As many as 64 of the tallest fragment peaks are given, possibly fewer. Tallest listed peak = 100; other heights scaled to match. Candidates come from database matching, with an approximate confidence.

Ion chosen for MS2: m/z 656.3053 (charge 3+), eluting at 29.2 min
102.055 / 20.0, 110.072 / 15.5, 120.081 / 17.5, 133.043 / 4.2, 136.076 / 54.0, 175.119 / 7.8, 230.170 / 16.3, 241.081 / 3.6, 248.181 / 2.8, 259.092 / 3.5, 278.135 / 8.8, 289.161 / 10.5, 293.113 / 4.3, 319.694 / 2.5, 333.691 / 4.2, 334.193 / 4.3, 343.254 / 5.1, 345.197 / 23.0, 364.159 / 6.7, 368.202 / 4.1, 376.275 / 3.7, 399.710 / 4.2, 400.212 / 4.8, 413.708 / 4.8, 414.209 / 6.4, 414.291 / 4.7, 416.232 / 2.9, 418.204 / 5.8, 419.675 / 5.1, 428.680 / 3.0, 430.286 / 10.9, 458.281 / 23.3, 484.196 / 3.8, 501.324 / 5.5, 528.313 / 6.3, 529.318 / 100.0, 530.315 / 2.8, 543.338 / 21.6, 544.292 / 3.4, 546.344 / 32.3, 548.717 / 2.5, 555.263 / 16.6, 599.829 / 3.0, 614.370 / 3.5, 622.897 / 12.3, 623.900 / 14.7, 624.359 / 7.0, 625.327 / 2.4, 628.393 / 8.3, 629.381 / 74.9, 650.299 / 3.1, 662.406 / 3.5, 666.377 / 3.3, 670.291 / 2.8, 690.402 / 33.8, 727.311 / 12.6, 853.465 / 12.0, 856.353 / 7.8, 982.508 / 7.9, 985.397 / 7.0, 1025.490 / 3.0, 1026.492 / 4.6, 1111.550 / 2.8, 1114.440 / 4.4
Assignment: [TMT6plex]-LAEFYEEEGDHENR
Estimated confidence: 99%
Modifications: a TMT 6/10/11-plex tag on the N-terminus | Formula: C82[13C]4H124N21[15N]O31 | Intensity explained: 44% | Bond coverage: 13 of 13 | Organism: Oceanidesulfovibrio marinus | Measured neutral mass: 1965.894 Da | Residues whose order the peaks leave open: none
Peak identities:
imm. E: 102.06
imm. H: 110.07
imm. F: 120.08
imm. Y: 136.08
y1: 175.12
intact tag: 230.17
y4++: 278.14
y2: 289.16
b1: 343.25
y6++: 364.16
b2: 414.29
y3: 418.20
y7-H2O++: 419.68
y7++: 428.68
y8-H2O++: 484.20
b3: 543.34
y9-H2O++: 548.72
y4: 555.26
precursor-H2O+++: 650.30
a4: 662.41
y5: 670.29
b4: 690.40
y6: 727.31
b5: 853.47
y7: 856.35
b6: 982.51
y8: 985.40
b7: 1111.55
y9: 1114.44

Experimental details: Material from Oceanidesulfovibrio marinus was analysed. Conditions of this sample: run type: fraction series; strain: CS1; material: cells. The peptides result from digestion with trypsin. Acquisition details: instrument Q Exactive Plus, fragmentation HCD.